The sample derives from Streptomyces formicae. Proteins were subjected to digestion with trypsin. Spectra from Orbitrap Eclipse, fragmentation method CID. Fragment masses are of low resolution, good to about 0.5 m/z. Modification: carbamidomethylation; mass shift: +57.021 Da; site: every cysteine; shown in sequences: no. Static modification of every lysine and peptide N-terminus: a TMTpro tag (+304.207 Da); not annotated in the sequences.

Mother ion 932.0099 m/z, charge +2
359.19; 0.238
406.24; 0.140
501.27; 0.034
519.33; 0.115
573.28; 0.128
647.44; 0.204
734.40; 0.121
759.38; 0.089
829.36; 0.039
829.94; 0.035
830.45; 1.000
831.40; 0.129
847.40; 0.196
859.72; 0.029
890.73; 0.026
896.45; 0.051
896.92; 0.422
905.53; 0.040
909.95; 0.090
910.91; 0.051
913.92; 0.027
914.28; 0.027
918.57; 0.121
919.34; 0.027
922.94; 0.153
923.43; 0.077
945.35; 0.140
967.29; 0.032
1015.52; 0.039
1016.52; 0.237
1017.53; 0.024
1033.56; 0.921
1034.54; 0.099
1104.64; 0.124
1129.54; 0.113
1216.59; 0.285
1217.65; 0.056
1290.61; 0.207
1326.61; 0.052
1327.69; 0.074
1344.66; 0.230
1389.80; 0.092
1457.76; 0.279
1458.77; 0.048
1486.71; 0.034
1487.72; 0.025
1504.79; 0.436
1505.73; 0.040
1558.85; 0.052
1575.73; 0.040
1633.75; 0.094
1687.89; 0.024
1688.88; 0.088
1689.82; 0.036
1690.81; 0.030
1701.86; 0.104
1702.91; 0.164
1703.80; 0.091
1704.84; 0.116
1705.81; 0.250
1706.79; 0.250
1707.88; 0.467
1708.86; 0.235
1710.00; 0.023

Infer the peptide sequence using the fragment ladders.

Precursor neutral mass is 1862.005 Da (m/z 932.0099, charge state 2+).

From the C-terminus, the y series, with water plus one proton (19.018) as its origin:
y 359.19: +340.17 = an open gap
y 573.28: +214.09 = a gap that could be D + V, or L/I + T
y 759.38: +186.10 = a gap that could be W, or A + D, or E + G, or S + V
y 830.45: +71.07 = A
y 945.35: +114.90 = D
y 1016.52: +71.17 = A
y 1129.54: +113.02 = L/I
y 1216.59: +87.05 = S
y 1344.66: +128.07 = Q
y 1457.76: +113.10 = L/I
Taking the last y ion from MH+ leaves 405.25 = T with the terminal +304.21

b series, reading in from the N-terminus, initial value a proton (1.007):
b1 406.24: +405.23 = T with the terminal +304.21
b2 519.33: +113.09 = L/I
b3 647.44: +128.11 = Q
b4 734.40: +86.96 = S
b5 847.40: +113.00 = L/I
b6 918.57: +71.17 = A
b7 1033.56: +114.99 = D
b8 1104.64: +71.08 = A
b 1290.61: +185.97 = a gap that could be W, or A + D, or E + G, or S + V
b 1389.80: +99.19 = V
b 1504.79: +114.99 = D
b 1575.73: +70.94 = A
b 1688.88: +113.15 = L/I
Gap between the last b ion and the whole peptide (MH+, less water): 156.12 = R

So far the sequence reads TLQSLADA<gap 185.97>VDALR, with masses in place of the unread parts. Mass does not tell L from I, so L stands for either.

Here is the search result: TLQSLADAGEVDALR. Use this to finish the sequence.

GE weighs 186.064, for the gap of 185.97.
The whole peptide comes to 1862.007 Da, against 1862.005 measured.

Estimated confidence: 0.99
Fragment annotation:
359.19: y3
406.24: b1
501.27: b2-H2O
519.33: b2
573.28: y5
647.44: b3
734.40: b4
759.38: y7
829.36: b5-H2O
830.45: y8
831.40: y8 M+1
847.40: b5
918.57: b6
922.94: precursor-H2O^2
945.35: y9
1015.52: b7-H2O
1016.52: y10
1017.53: y10 M+1
1033.56: b7
1034.54: b7 M+1
1104.64: b8
1129.54: y11
1216.59: y12
1217.65: y12 M+1
1290.61: b10
1326.61: y13-H2O
1327.69: y13-NH3
1344.66: y13
1389.80: b11
1457.76: y14
1458.77: y14 M+1
1486.71: b12-H2O
1504.79: b12
1505.73: b12 M+1
1558.85: b13-NH3
1575.73: b13
1688.88: b14
1689.82: b14 M+1